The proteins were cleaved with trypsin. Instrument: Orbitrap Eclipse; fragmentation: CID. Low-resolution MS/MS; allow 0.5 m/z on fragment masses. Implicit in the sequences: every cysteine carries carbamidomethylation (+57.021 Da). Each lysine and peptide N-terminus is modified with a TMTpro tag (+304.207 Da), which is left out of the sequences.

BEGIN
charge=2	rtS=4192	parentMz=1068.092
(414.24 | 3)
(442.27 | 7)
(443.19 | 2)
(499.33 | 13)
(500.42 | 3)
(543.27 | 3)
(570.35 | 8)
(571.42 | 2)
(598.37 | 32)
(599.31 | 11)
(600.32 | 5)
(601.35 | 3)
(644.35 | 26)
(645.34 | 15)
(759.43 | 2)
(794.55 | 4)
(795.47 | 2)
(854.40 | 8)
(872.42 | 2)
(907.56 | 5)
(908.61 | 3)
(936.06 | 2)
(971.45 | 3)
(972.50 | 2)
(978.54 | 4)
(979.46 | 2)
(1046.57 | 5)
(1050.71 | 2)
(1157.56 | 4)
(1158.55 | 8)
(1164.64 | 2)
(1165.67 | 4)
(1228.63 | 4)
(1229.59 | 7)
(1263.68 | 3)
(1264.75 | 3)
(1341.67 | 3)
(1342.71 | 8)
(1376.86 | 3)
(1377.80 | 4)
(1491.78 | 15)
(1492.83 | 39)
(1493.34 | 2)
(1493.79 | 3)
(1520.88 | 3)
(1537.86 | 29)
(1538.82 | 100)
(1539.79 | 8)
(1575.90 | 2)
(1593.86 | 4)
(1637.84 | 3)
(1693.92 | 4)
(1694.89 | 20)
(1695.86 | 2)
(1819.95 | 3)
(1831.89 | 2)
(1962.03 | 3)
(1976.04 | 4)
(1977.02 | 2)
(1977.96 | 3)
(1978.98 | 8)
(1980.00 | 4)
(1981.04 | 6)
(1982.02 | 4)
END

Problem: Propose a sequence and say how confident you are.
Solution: {"HGVPVLAGEVIDTPEAAR": 0.99}

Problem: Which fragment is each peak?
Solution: {"543.27": "y5", "644.35": "y6", "759.43": "y7", "872.42": "y8", "971.45": "y9", "1157.56": "y11", "1228.63": "y12", "1341.67": "y13", "1537.86": "y15", "1693.92": "y17", "442.27": "b1", "499.33": "b2", "598.37": "b3", "794.55": "b5", "907.56": "b6", "978.54": "b7", "1164.64": "b9", "1263.68": "b10", "1376.86": "b11", "1491.78": "b12", "854.40": "y8-H2O", "1520.88": "y15-NH3", "1575.90": "b13-NH3", "414.24": "a1", "570.35": "a3", "443.19": "b1 13C", "500.42": "b2 13C", "599.31": "b3 13C", "645.34": "y6 13C", "795.47": "b5 13C", "908.61": "b6 13C", "972.50": "y9 13C", "979.46": "b7 13C"}

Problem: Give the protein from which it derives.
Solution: Succinate--CoA ligase [ADP-forming] subunit beta (sucC, A0A291QEH8), residues 15 to 32.

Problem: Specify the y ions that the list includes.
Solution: y5, y6, y7, y8, y9, y11, y12, y13, y15 and y17.

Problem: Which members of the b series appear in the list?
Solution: b1, b2, b3, b5, b6, b7, b9, b10, b11 and b12.